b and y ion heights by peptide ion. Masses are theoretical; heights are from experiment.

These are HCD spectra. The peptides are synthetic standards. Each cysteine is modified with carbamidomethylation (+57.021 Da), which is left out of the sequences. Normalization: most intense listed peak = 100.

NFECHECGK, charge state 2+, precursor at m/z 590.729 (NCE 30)
147.113 31 y1
204.134 16 y2
262.119 30 b2
364.165 34 y3
391.161 16 b3
395.652 9 y6++
460.173 10 y7++
493.208 40 y4
533.708 62 y8++
630.266 42 y5
790.297 66 y6
919.340 100 y7
977.324 11 b7

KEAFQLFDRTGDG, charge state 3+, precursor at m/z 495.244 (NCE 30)
191.066 6 y2
238.629 1 b4++
248.088 1 y3
258.145 5 b2
302.658 17 b5++
329.182 11 b3
349.135 2 y4
359.200 2 b6++
384.170 14 y7++
440.712 2 y8++
476.250 31 b4
505.237 17 y5
568.298 2 b9++
604.309 47 b5
618.822 1 b10++
620.263 78 y6
647.333 2 b11++
704.846 6 b12++
717.393 25 b6
767.332 100 y7
880.416 24 y8

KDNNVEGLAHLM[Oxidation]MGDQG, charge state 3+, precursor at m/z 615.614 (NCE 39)
204.098 13 y2
244.129 24 b2
358.172 11 b3
472.215 43 b4
539.767 100 b10++
571.283 33 b5
596.309 32 b11++
669.827 46 b12++
700.326 11 b6
757.348 16 b7
870.432 16 b8
941.469 59 b9
1078.528 10 b10

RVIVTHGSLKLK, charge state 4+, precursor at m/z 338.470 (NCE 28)
147.113 100 y1
256.177 73 b2
260.197 45 y2
261.501 9 y7+++
369.261 98 b3
382.232 22 b7++
388.292 8 y3
391.748 54 y7++
442.272 28 y8++
468.329 20 b4
491.806 10 y9++
569.377 8 b5
645.429 42 y6
782.488 8 y7